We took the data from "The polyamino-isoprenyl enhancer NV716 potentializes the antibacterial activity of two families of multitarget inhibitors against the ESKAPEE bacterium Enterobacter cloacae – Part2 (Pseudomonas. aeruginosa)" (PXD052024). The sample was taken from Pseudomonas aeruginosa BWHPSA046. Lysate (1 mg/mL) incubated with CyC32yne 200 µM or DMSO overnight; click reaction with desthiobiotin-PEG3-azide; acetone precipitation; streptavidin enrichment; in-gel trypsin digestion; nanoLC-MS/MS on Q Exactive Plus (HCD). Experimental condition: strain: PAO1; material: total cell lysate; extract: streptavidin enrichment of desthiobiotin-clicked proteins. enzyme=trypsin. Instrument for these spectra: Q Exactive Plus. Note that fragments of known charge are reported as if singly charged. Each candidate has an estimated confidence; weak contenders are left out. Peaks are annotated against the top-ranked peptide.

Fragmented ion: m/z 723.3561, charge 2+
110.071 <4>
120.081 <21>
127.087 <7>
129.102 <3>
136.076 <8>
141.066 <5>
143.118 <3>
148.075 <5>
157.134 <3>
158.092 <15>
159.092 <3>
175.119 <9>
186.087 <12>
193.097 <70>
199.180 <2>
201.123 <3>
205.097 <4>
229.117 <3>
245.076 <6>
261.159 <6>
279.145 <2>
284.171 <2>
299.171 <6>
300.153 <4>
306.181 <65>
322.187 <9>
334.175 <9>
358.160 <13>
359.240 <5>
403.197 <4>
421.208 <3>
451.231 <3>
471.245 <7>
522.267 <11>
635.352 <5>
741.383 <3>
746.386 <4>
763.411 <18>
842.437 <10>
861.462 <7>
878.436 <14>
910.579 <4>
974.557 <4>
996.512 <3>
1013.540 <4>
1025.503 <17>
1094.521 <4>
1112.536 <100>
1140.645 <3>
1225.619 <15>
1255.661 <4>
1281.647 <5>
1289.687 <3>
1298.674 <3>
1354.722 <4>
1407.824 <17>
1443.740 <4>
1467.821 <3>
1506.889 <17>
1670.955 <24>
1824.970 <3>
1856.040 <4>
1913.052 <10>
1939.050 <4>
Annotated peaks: 175.119 [y(1)]; 322.187 [y(2)]; 451.231 [y(3)]; 522.267 [y(4)]; 635.352 [y(5)]; 763.411 [y(6)]; 878.436 [y(7)]; 1025.503 [y(8)]; 1112.536 [y(9)]; 1225.619 [y(10)]; 334.175 [b(2)]; 421.208 [b(3)]; 158.092 [y(1)-NH3]; 746.386 [y(6)-NH3]; 1094.521 [y(9)-H2O]; 403.197 [b(3)-H2O]; 193.097 [a(1)]; 306.181 [a(2)]; 201.123 [internal LS]; 120.081 [imm. F]; 136.076 [imm. Y]
Proposed peptide: (+57.02)-YLSFDQIAEFR 0.85; else another sequence or form 0.15
PTMs: carbamidomethylation on the N-terminus | Matched intensity: 62% | Bonds covered: 10 of 10 | Protein match: Aconitate hydratase B (acnB, Q9I2V5) | Protein positions: 846-856 | Organism: Pseudomonas aeruginosa | Observed mass: 1444.698 Da | Order not fixed by the main ion series: none